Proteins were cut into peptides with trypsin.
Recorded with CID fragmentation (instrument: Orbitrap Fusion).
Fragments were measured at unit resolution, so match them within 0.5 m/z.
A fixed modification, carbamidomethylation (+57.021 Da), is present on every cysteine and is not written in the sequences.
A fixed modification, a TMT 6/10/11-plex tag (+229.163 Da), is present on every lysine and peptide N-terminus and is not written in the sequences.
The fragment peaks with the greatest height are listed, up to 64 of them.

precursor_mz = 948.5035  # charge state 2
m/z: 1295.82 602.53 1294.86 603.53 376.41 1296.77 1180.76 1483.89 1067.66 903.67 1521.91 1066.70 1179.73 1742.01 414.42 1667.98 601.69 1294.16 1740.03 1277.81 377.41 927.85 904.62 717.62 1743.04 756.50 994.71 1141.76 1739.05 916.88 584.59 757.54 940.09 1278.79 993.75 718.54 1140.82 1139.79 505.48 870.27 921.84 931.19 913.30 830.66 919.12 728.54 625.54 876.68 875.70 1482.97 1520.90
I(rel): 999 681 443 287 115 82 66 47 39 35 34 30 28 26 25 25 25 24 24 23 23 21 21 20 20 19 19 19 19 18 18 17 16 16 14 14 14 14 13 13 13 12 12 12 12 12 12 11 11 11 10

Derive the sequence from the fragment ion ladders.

The 2+ precursor ion, m/z 948.5035, has neutral mass 1894.992 Da.

Start at 19.018 (water plus a proton) and follow the y series from the C-terminus:
y1 376.41: +357.39 = K(+229.16)
y2 505.48: +129.07 = E
y3 602.53: +97.05 = P
y4 717.62: +115.09 = D
y5 830.66: +113.04 = L/I
Spacing between the final y ion and MH+: 1065.34 = a gap, left open

b ions in order from the N-terminus, measured from a proton (1.007):
b2 414.42: +413.41 = perhaps A + L/I, or P + S, after taking off the terminal +229.16 (order unknown)
b4 625.54: +211.12 = perhaps N + P (order unknown)
b5 756.50: +130.96 = M
b6 903.67: +147.17 = F
b7 1066.70: +163.03 = Y
b8 1179.73: +113.03 = L/I
b9 1294.86: +115.13 = D
b11 1520.90: +226.04 = perhaps E + P, or L/I + L/I (order unknown)
From the last b ion to the whole peptide (MH+, less water): 357.09 = K(+229.16)

These steps get as far as {413.41}{211.12}MFYLDPEK, leaving the gaps open. Any L could be I.

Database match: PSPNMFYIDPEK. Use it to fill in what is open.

413.41 = [+229.1629]-PS (calculated 413.248)
211.12 = PN (calculated 211.096)
The peptide's calculated mass is 1894.990 Da.

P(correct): 99%
Interpreted peaks: y1 376.41, y1 13C 377.41, b2 414.42, y2 505.48, y3 602.53, y3 13C 603.53, b4 625.54, y4 717.62, b5 756.50, y5 830.66, b6 903.67, b6 13C 904.62, b7 1066.70, b8 1179.73, b9-NH3 1277.81, b9-NH3 13C 1278.79, b9 1294.86, b11 1520.90